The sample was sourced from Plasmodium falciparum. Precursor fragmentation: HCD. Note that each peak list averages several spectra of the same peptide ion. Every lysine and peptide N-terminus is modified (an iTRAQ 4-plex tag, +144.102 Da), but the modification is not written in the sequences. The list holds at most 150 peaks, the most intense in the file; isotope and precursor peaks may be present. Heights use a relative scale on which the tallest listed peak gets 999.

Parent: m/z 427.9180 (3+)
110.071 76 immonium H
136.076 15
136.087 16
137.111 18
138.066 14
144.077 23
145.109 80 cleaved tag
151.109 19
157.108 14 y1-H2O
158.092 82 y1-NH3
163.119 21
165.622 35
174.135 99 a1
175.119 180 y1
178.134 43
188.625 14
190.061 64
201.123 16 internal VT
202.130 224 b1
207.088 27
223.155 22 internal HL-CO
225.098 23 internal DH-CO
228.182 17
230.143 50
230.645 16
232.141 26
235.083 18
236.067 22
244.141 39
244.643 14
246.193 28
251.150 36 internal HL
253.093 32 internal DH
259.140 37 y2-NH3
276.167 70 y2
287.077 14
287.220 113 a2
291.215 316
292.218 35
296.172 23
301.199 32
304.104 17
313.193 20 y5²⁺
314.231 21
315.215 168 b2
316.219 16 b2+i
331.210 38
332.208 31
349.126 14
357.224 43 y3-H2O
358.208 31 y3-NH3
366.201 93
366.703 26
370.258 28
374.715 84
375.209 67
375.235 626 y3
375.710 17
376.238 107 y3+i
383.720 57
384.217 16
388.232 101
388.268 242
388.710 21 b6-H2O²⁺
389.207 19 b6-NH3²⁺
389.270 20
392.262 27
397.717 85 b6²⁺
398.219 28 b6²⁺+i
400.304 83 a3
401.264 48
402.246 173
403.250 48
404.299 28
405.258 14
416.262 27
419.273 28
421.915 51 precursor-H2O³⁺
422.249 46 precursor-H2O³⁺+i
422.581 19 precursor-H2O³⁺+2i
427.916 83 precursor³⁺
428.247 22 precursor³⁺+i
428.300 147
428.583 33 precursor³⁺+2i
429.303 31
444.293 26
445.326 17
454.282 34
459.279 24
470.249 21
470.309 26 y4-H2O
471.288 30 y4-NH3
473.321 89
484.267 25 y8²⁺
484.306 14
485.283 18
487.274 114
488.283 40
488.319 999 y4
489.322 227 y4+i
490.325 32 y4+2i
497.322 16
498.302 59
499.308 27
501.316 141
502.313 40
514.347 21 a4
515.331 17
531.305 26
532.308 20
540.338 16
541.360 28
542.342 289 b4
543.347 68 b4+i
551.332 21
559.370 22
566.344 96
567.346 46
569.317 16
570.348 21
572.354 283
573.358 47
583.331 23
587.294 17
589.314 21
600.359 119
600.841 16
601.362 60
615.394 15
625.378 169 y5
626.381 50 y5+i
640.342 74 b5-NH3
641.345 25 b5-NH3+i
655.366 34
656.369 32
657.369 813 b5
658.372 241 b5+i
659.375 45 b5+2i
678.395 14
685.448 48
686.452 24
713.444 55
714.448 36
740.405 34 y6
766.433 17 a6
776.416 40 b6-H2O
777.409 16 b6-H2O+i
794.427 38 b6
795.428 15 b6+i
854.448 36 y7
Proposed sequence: GILNDHLVTR [confident, 99%]
Elemental formula: C53[13C]3H96N17[15N]O16
Calculated monoisotopic mass: 1280.7323 Da
Backbone bonds with an ion: 9 of 9